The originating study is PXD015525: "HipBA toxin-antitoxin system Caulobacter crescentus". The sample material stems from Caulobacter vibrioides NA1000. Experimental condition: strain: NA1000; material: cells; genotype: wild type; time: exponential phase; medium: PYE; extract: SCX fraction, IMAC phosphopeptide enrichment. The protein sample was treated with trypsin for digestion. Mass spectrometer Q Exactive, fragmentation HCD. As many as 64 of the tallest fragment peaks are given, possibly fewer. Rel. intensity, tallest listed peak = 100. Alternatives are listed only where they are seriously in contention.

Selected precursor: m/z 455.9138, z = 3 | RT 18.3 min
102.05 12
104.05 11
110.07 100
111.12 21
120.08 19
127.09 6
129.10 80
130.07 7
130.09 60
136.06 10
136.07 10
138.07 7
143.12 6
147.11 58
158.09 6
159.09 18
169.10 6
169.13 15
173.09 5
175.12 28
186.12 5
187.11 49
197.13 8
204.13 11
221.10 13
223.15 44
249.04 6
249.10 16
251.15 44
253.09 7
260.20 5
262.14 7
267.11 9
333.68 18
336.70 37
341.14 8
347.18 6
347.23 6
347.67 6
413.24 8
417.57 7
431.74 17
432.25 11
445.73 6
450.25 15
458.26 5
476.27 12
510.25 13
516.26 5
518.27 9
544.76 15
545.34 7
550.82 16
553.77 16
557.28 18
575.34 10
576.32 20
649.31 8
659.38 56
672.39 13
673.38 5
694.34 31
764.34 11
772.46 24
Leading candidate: DVWRHPVESLK [99%]
PTMs: none
Elemental formula: C62H96N18O17
Monoisotopic mass: 1364.7201 Da
Error: -0.4 ppm
Explained intensity: 54%
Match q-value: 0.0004
Protein match: Methyltransferase (CCNA_02339, A0A0H3C9K3)
Location: 64-74
Observed mass: 1364.720 Da
What each peak is: 110.07 is imm(H) | 129.10 is y1-H2O | 130.09 is y1-NH3 | 147.11 is y1 | 187.11 is a2 | 336.70 is y6++ | 694.34 is b5 | 576.32 is y9++ | 557.28 is b4 | 159.09 is imm(W) | 553.77 is b9++ | 169.13 is internal PV-CO | 544.76 is b9-H2O++ | 672.39 is y6 | 510.25 is b8++ | 476.27 is y4 | 102.05 is imm(E) | 575.34 is y5 | 197.13 is internal PV | 417.57 is y10+++ | 445.73 is b7++ | 347.23 is y3 | 347.67 is b5++ | 260.20 is y2 | 458.26 is y4-H2O